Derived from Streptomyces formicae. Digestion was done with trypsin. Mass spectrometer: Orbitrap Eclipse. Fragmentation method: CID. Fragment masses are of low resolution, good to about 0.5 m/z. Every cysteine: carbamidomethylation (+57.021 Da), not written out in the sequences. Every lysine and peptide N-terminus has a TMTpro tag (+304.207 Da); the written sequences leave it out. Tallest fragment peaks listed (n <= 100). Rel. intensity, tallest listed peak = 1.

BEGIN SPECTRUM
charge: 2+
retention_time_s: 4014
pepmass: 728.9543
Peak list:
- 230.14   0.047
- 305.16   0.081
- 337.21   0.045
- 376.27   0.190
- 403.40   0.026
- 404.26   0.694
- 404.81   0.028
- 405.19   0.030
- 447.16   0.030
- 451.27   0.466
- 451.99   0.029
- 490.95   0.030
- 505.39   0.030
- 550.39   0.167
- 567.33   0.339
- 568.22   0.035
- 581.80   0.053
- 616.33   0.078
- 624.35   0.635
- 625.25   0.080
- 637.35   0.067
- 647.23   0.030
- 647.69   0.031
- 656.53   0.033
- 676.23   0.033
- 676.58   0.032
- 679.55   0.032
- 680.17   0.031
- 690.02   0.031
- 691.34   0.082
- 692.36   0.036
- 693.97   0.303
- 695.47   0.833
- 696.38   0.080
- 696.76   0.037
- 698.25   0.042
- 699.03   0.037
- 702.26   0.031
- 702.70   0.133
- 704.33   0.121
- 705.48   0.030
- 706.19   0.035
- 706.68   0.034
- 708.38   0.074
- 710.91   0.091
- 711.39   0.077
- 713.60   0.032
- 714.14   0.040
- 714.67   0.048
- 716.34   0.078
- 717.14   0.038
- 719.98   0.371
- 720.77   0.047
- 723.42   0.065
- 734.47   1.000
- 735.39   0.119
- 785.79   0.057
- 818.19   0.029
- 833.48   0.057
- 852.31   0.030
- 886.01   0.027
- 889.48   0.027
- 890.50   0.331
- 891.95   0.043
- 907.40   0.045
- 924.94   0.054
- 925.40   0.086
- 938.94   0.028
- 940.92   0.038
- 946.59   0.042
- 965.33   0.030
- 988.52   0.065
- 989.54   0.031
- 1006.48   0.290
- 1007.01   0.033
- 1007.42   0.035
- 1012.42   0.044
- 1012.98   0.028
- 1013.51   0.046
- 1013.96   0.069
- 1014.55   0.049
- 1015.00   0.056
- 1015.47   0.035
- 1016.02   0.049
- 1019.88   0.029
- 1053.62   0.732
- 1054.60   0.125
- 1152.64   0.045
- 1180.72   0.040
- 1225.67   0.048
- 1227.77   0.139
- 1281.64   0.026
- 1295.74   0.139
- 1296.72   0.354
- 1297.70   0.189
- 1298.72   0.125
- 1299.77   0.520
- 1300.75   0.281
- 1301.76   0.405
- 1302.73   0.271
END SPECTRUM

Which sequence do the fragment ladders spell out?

Taking the precursor at m/z 728.9543 with its charge of 2+, we get a neutral mass of 1455.894 Da.

The y ladder begins at 19.018 (water plus a proton) and is read from the C-terminus:
y1 451.27: +432.25 = K(+304.21)
y2 550.39: +99.12 = V
y3 637.35: +86.96 = S
y4 734.47: +97.12 = P
y5 833.48: +99.01 = V
y6 890.50: +57.02 = G
y7 1053.62: +163.12 = Y
Spacing between the final y ion and MH+: 403.28 = V with the terminal +304.21

b ions in order from the N-terminus, measured from a proton (1.007):
b1 404.26: +403.25 = V with the terminal +304.21
b2 567.33: +163.07 = Y
b3 624.35: +57.02 = G
b4 723.42: +99.07 = V
b(n) 1006.48: +283.06 = tentatively P + W, order unknown
From the final b ion to the full peptide (MH+, water subtracted): 432.41 = K(+304.21)

The matched peptide reads VYGVPSVK and has a calculated mass of 1455.895 Da.

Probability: 99%
Fragment annotation:
m/z 451.27: y1
m/z 550.39: y2
m/z 637.35: y3
m/z 734.47: y4
m/z 833.48: y5
m/z 890.50: y6
m/z 1053.62: y7
m/z 404.26: b1
m/z 567.33: b2
m/z 624.35: b3
m/z 723.42: b4
m/z 1006.48: b7
m/z 889.48: b6-18
m/z 988.52: b7-18
m/z 376.27: a1
m/z 719.98: prec-18(2+)
m/z 568.22: b2+i
m/z 625.25: b3+i
m/z 735.39: y4+i
m/z 989.54: b7-18+i
m/z 1054.60: y7+i